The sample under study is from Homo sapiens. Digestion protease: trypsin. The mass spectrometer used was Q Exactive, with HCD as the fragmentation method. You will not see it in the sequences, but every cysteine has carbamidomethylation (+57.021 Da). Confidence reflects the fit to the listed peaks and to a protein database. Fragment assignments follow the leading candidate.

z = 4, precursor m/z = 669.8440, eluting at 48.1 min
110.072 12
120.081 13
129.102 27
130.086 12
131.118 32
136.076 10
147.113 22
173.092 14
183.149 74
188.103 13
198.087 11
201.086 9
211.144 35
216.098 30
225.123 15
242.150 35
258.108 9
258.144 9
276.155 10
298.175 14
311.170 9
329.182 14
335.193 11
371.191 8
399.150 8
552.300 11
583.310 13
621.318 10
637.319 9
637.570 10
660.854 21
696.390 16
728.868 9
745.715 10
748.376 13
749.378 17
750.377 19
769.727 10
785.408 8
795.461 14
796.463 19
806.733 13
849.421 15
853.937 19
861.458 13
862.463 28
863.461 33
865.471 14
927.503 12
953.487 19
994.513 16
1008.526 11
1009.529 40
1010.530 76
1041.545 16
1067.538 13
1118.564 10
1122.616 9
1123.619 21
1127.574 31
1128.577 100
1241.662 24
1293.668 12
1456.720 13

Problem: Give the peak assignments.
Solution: 147.11 is y1; 276.16 is y2; 552.30 is y4; 865.47 is y7; 994.51 is y8; 1293.67 is y11; 1456.72 is y12; 728.87 is y12(2+); 785.41 is y13(2+); 853.94 is y14(2+); 953.49 is y16(2+); 1067.54 is y18(2+); 745.72 is y19(3+); 242.15 is b2; 371.19 is b3; 129.10 is y1-H2O; 130.09 is y1-NH3; 258.14 is y2-H2O; 225.12 is b2-NH3; 110.07 is imm H; 136.08 is imm Y

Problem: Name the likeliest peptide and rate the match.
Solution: IQEATDLAQHLYGLEEGQKYIEK
P(correct): 99%
Not ruled out: none

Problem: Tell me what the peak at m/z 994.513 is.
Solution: At m/z 994.513 the ion is y8, which denotes the last 8 residues (EGQKYIEK), charge 1+.

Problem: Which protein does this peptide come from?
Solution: Coiled-coil domain-containing protein 141 (CCDC141, Q6ZP82), residues 1070 to 1092.